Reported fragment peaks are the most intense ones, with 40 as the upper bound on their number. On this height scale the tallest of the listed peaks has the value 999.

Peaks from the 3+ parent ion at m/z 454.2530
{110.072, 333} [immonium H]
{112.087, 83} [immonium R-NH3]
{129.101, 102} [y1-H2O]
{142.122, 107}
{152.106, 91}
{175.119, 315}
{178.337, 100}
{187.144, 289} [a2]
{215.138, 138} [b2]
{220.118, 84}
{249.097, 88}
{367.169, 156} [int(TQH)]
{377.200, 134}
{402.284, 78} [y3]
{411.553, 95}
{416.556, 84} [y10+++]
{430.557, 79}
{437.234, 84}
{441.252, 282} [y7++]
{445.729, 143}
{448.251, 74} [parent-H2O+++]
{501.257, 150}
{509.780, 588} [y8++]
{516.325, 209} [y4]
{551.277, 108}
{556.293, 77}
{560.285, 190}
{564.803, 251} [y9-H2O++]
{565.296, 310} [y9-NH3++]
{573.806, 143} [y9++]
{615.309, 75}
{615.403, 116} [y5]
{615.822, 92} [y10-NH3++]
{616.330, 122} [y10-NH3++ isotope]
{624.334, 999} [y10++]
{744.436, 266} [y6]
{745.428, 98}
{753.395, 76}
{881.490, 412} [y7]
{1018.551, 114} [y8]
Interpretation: LTQHHEVNVRK
Certainty: 99%
Modifications: none | Formula: C58H97N21O17 | Theoretical neutral mass: 1359.7371 Da | Precursor mass error: +0.0 ppm | Matched intensity: 71% | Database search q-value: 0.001 | Species: Homo sapiens | Order not fixed by the main ion series: V9-K11

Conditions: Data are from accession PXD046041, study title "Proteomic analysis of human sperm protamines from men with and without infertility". The sample is from Homo sapiens. The sample: material: sperm; extract: acid-extracted protamines, gel bands of protamine 1 and 2. Digestion: trypsin. Instrument | Orbitrap Fusion Lumos.